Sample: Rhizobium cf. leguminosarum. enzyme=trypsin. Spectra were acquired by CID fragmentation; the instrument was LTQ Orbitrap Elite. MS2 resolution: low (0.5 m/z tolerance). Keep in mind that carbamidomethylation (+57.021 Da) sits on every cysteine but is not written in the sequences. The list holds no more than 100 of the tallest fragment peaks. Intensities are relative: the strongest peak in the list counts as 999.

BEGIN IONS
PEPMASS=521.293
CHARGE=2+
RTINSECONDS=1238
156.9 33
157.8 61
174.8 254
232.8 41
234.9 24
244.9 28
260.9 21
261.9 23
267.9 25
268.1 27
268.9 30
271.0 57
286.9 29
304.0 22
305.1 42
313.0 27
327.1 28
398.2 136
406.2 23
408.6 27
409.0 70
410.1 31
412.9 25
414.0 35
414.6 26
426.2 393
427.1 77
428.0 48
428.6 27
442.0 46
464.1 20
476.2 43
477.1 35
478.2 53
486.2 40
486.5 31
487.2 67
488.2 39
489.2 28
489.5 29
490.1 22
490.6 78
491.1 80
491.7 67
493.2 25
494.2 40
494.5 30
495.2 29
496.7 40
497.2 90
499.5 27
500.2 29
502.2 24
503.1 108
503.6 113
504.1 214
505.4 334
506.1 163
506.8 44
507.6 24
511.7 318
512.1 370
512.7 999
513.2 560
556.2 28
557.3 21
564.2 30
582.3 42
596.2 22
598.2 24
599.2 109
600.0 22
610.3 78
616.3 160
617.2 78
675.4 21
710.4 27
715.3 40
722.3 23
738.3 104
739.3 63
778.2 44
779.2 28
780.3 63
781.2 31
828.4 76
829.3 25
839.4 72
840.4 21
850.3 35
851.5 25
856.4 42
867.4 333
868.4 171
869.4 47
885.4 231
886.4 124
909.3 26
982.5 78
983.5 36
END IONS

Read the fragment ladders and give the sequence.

With a charge of 2+, the precursor at m/z 521.293 amounts to 1040.571 Da as a neutral molecule.

y series, read from the C-terminus, beginning at water plus a proton (19.018):
y1 174.8: +155.8 = R
y2 304.0: +129.2 = E
y 616.3: +312.3 = perhaps R + R
y 715.3: +99.0 = V
y 828.4: +113.1 = L/I
y 885.4: +57.0 = G
Delta mass, final y ion to intact peptide (MH+): 156.2 = R

b ions: N-terminus first, starting mass one proton (1.007):
b 327.1: +326.1 = perhaps Y + Y
b 426.2: +99.1 = V
b 610.3: +184.1 = a gap that fits A + L/I, or P + S (order open)
b 738.3: +128.0 = K/Q
b 867.4: +129.1 = E
Difference between MH+ less water and the last b ion: 156.2 = R

Putting the steps together: RGLV(184.1 Da)(K/Q)ER. This is not a full sequence. I and L are not distinguished.

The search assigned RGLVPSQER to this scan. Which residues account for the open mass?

184.1 = PS (calculated 184.085)
Calculated mass 1040.573 Da; observed 1040.571 Da.

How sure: near certain, 99%
Peak annotations: {"y1": 174.8, "y2": 304.0, "b3": 327.1, "a4": 398.2, "b4": 426.2, "b4 isotope": 427.1, "y4-NH3": 502.2, "precursor-H2O++": 512.1, "precursor-NH3++": 513.2, "y5-H2O": 598.2, "y5-NH3": 599.2, "y5-NH3 isotope": 600.0, "b6": 610.3, "y5": 616.3, "y5 isotope": 617.2, "y6": 715.3, "b7": 738.3, "b7 isotope": 739.3, "y7": 828.4, "y7 isotope": 829.3, "b8": 867.4, "y8": 885.4, "y8 isotope": 886.4}